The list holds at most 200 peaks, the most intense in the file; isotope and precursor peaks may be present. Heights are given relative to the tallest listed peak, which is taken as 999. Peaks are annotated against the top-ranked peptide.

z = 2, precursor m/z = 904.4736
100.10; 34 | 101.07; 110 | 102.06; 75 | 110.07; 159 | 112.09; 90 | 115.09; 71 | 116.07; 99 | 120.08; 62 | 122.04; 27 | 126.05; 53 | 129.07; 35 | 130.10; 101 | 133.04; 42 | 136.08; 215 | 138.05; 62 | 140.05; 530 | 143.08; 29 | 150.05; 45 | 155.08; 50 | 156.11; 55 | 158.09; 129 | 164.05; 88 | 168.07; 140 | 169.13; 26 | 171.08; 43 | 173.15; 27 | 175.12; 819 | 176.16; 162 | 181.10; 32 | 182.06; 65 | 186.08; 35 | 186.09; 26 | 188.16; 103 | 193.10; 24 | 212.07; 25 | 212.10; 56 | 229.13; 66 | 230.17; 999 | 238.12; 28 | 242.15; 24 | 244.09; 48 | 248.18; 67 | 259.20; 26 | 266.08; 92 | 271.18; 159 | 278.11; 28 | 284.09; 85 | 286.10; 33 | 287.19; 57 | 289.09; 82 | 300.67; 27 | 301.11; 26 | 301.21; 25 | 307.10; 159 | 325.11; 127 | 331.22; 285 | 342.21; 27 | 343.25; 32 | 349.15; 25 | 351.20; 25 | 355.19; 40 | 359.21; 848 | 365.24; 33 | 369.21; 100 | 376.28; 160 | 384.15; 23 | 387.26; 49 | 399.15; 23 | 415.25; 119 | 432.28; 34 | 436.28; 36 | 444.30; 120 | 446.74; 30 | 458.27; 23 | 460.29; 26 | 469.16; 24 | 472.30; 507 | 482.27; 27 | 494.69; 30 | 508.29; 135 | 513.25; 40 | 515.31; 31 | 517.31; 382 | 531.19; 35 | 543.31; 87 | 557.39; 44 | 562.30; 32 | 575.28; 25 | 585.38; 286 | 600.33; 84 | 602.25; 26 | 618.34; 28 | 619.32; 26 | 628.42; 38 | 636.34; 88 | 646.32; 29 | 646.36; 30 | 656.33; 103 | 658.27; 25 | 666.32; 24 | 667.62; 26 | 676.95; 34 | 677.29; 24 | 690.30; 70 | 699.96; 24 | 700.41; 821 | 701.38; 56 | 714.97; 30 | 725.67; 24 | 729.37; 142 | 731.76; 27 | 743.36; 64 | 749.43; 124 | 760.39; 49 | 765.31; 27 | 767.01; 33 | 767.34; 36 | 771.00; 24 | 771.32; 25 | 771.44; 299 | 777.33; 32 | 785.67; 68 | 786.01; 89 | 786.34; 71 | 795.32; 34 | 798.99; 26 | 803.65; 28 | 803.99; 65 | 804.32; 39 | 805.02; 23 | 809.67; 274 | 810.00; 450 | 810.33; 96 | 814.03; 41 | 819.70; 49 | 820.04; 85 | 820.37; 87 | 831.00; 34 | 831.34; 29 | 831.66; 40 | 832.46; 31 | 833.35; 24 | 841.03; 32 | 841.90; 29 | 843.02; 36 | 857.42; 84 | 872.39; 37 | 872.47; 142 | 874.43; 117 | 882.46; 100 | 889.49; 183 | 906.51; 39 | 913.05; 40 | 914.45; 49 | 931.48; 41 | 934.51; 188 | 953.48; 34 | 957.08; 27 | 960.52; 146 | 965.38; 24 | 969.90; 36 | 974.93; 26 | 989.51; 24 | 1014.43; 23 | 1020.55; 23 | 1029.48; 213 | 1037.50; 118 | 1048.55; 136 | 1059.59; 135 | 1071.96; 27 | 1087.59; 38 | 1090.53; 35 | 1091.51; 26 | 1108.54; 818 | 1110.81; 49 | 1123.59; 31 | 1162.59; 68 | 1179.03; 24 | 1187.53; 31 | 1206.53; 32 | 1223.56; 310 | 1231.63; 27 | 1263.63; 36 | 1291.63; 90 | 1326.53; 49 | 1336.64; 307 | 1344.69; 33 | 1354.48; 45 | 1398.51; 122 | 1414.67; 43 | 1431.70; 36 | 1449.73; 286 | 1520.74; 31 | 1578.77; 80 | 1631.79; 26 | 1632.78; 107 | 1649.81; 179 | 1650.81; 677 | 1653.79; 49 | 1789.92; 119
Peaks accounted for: y1+ +R = 175.12 | y4+ +TAI = 460.29 | y5+ +G = 517.31 | y7+ +NE = 760.39 | y8+ +N = 874.43 | y9+ +Y = 1037.50 | y10+ +A = 1108.54 | y11+ +D = 1223.56 | y12+ +L = 1336.64 | b1+ +(tmt)-E = 359.21 | b2+ +L = 472.30 | b3+ +L = 585.38 | b4+ +D = 700.41 | b5+ +A = 771.44 | b6+ +Y = 934.51 | b7+ +N = 1048.55 | b8+ +N = 1162.59 | b9+ +E = 1291.63 | b12+ +GTA = 1520.74 | y1-NH3+ = 158.09 | y2-NH3+ = 271.18 | y3-NH3+ = 342.21 | y7-NH3+ = 743.36 | y10-H2O+ = 1090.53 | y10-NH3+ = 1091.51 | y11-NH3+ = 1206.53 | b11-H2O+ = 1431.70 | a1+ = 331.22 | a2+ = 444.30 | a3+ = 557.39 | a6+ = 906.51 | a7+ = 1020.55 | a9+ = 1263.63 | NE internal = 244.09 | YN internal = 278.11 | NEG internal = 301.11 | AYN internal = 349.15 | immonium E = 102.06 | immonium R-NH3 = 112.09 | immonium Y = 136.08 | tag ion = 230.17
Hits:
  (tmt)-ELLDAYNNEGTAIR (confident)
PTMs: a TMT 6/10/11-plex tag on the N-terminus; Monoisotopic mass: 1806.9315 Da; Backbone bonds with an ion: 12 of 13; Order not shown by the fragments: T11-A12

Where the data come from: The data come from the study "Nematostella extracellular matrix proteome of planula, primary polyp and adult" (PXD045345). Taxonomy: Nematostella vectensis. Experimental condition: material: decellularized mesoglea (extracellular matrix). Digestion of the proteins employed trypsin. Acquisition instrument: Q Exactive.